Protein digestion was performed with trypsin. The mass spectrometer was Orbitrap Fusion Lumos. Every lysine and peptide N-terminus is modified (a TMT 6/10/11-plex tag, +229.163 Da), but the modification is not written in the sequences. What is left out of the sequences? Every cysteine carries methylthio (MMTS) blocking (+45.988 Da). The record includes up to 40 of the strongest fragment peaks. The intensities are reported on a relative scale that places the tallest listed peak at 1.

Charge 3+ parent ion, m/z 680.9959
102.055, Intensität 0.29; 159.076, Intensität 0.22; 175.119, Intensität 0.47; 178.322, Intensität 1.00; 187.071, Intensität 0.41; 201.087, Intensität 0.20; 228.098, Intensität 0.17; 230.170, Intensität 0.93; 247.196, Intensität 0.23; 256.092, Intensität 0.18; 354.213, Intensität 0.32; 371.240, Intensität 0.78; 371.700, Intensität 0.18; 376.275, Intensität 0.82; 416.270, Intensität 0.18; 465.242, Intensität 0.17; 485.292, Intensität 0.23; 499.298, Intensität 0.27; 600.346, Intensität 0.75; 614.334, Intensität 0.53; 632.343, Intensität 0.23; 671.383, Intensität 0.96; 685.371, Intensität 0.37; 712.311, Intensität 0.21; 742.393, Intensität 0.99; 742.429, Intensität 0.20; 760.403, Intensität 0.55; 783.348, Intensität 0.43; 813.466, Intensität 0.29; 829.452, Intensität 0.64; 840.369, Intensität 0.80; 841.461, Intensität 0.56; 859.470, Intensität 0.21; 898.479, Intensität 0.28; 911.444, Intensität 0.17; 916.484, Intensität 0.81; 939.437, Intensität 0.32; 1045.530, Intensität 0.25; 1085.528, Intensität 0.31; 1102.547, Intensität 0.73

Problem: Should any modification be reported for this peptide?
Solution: The answer is yes: phosphorylation on S3.

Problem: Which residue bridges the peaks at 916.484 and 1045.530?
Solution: The gap amounts to 129.046; the matching residue is glutamate (E) at residue mass 129.043.

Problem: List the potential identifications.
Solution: SVS[+79.9663]EAGVGESSAATQPVR (98%)

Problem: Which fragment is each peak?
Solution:
- 102.055: immonium E
- 159.076: internal-SA
- 175.119: y1
- 187.071: internal-GE
- 201.087: internal-EA
- 230.170: cleaved tag
- 354.213: y3-NH3
- 371.240: y3
- 416.270: b2
- 485.292: b3-H3PO4
- 499.298: y4
- 600.346: y5
- 614.334: b4-H3PO4
- 671.383: y6
- 685.371: b5-H3PO4
- 712.311: b4
- 742.393: b6-H3PO4
- 783.348: b5
- 829.452: y8
- 840.369: b6
- 841.461: b7-H3PO4
- 898.479: b8-H3PO4
- 911.444: a7
- 916.484: y9
- 939.437: b7
- 1045.530: y10
- 1085.528: y11-NH3
- 1102.547: y11